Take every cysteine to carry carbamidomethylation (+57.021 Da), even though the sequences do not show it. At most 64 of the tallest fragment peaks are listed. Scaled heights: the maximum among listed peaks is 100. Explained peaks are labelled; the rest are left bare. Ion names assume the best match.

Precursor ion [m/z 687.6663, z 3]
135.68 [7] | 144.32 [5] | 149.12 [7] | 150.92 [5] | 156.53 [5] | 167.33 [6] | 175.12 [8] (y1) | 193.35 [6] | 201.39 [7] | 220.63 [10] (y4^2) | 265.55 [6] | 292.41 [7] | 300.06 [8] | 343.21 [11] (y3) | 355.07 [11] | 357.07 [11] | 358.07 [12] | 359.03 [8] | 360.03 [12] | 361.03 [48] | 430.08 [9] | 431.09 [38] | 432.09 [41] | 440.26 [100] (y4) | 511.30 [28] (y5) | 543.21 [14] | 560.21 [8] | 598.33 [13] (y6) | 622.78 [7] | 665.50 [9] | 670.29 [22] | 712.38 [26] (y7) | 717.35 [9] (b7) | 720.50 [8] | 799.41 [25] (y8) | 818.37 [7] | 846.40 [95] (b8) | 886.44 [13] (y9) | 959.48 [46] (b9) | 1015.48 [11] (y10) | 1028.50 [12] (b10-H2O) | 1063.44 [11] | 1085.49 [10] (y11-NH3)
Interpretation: RLGSESSELSESSNSAPPAR
Certainty: 99%
Modifications: none | Theoretical neutral mass: 2059.9770 Da | Precursor mass error: +0.0 ppm | Share of listed intensity explained: 55% | Cleavages seen: 12 of 19 | Protein: Uncharacterized protein LOC113493835 (LOC113493835, A0A7E5VHI4) | Species: Trichoplusia ni | Order not shown by the fragments: R1-S7, P18-A19

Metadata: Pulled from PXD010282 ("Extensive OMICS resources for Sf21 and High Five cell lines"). Organisms in this study: Spodoptera frugiperda and Trichoplusia ni. Conditions of this sample: strain: High Five; material: cells; extract: tryptic peptides, high pH reversed-phase prefractionated; method: MaxQuant Andromeda peak list, HCD FTMS. Enzymatic digestion was performed using trypsin. Multiply charged fragments may be listed at their singly charged m/z, since the data were charge-deconvoluted.